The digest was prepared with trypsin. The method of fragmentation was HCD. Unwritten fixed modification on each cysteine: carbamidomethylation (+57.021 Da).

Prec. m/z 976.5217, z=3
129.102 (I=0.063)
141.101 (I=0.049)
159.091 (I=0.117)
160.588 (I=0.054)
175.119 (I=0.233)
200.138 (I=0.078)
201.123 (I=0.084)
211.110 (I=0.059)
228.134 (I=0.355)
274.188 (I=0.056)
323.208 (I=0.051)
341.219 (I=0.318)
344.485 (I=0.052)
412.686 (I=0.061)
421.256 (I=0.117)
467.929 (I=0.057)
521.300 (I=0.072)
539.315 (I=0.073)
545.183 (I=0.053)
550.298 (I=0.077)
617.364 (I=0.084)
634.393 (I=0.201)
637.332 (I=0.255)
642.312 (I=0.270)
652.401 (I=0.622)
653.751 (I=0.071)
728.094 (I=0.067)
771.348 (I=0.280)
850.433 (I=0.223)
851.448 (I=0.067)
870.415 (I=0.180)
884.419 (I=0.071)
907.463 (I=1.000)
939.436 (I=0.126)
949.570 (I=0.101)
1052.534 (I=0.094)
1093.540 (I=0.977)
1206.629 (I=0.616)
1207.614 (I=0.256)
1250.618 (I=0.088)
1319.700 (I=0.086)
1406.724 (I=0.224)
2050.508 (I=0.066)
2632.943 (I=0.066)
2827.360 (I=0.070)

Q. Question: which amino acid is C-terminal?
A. Arginine, R.

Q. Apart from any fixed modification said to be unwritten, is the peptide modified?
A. No, none.

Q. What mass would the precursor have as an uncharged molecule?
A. Applying (m/z − 1.00728) × 3 yields 2926.543 Da.

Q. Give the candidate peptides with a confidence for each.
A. {"QVLPTLPSLSQEEVSIIWGNVSEFVR": "98%"}

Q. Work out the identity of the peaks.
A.
mz,ion
159.09,Imm-W
175.12,y1
200.14,a2
201.12,SL internal
211.11,b2-NH3
228.13,b2
274.19,y2
323.21,b3-H2O
341.22,b3
421.26,y3
521.30,b5-H2O
539.32,b5
550.30,y4
634.39,b6-H2O
637.33,y5
642.31,PSLSQE internal
652.40,b6
850.43,y7
907.46,y8
949.57,b9
1093.54,y9
1206.63,y10
1319.70,y11
1406.72,y12